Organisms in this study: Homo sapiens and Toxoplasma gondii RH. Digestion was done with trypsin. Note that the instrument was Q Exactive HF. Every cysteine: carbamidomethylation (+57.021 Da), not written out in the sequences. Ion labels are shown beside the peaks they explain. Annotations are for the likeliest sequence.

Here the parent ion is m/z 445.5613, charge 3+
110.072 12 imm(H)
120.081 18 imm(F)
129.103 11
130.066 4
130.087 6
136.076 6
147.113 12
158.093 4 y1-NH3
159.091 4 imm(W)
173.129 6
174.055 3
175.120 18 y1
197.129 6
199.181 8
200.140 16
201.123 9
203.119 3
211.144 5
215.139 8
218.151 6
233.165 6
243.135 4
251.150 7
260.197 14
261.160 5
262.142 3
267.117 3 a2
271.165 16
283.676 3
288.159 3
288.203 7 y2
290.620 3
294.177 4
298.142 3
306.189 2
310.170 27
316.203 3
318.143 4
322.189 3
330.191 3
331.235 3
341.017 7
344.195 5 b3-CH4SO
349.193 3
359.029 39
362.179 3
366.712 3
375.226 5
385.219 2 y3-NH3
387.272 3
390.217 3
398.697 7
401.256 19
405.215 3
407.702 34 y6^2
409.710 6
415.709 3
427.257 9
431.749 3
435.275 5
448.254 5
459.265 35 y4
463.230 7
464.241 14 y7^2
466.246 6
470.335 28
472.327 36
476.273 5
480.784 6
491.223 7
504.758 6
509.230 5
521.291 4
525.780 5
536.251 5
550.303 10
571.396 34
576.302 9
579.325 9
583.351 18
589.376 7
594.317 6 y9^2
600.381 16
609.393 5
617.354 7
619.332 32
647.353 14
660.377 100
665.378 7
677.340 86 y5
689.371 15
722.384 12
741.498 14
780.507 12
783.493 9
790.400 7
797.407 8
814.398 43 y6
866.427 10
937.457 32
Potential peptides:
#1 M(ox)FLLHW(diox)GNLR - 0.90
PTMs: oxidation on M1 and dioxidation on W6; Molecular formula: C61H91N17O15S; Calculated mass: 1333.6601 Da; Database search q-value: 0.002